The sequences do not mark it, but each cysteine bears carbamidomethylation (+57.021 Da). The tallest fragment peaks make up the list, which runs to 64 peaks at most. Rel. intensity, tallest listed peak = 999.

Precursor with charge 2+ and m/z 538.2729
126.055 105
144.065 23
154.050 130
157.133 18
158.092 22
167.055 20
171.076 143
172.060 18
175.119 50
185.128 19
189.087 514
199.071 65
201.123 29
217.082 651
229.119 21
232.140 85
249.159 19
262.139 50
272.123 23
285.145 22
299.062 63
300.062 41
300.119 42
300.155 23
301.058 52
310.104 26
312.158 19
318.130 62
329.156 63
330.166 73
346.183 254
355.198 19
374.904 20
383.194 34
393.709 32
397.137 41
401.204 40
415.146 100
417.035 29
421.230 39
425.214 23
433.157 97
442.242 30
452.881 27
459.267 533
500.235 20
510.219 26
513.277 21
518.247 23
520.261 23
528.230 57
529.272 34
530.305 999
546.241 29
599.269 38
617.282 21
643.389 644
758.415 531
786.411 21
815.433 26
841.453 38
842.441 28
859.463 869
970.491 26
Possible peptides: {"SETDLALNGR": "very strong, 99%"}
PTMs: none
Calculated mass: 1074.5306 Da
Error: +0.6 ppm
Explained intensity: 85%
Neutral mass: 1074.531 Da
Order not shown by the fragments: S1-E2
Peak identities:
ion	m/z
y(1)	175.119
y(2)	232.140
y(3)	346.183
y(4)	459.267
y(5)	530.305
y(6)	643.389
y(7)	758.415
y(8)	859.463
b(2)	217.082
b(3)	318.130
b(4)	433.157
b(5)	546.241
b(6)	617.282
y(1)-NH3	158.092
y(3)-NH3	329.156
y(4)-NH3	442.242
y(5)-NH3	513.277
y(8)-H2O	841.453
y(8)-NH3	842.441
y(8)-H2O²⁺	421.230
y(9)-H2O	970.491
b(2)-H2O	199.071
b(3)-H2O	300.119
b(4)-H2O	415.146
b(5)-H2O	528.230
b(6)-H2O	599.269
a(2)	189.087
a(5)	518.247
precursor-H2O²⁺	529.272
int(LA-CO)	157.133
int(LA)	185.128
int(DL-CO)	201.123
int(DL)	229.119
int(DLA)	300.155
int(TDL-H2O)	312.158
int(TDL)	330.166
int(TDLA)	401.204

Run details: Organism(s): Homo sapiens. Fragmented using HCD.